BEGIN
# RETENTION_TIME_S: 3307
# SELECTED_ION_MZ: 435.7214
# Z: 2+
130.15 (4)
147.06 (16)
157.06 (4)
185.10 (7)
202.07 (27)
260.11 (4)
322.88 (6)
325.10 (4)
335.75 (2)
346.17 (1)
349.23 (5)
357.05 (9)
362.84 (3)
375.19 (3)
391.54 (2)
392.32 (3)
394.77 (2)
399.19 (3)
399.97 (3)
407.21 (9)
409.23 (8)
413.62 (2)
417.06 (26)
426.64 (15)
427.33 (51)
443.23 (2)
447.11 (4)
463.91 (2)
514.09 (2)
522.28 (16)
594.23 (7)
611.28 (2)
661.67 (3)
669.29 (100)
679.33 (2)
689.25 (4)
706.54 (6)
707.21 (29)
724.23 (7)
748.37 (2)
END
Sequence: SNFDFIK
Certainty: 99%
PTMs: none
Chemical formula: C41H59N9O12
Intensity explained: 62%
Backbone bonds with an ion: 6 of 6
Species: Nephila pilipes
Measured neutral mass: 869.428 Da
Order not fixed by the main ion series: none
Explained peaks:
m/z 147.06: y1+
m/z 185.10: b2-NH3+
m/z 202.07: b2+
m/z 260.11: y2+
m/z 349.23: b3+
m/z 392.32: y6++
m/z 407.21: y3+
m/z 426.64: parent-H2O++
m/z 447.11: b4-NH3+
m/z 522.28: y4+
m/z 594.23: b5-NH3+
m/z 611.28: b5+
m/z 669.29: y5+
m/z 707.21: b6-NH3+
m/z 724.23: b6+

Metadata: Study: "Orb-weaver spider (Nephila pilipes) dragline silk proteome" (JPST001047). The sample material stems from Nephila pilipes. Recorded for this sample: material: dragline silk. Proteins were proteolysed with trypsin. Measurements were performed with LTQ Orbitrap as the instrument. Fragment tolerance: 0.5 m/z.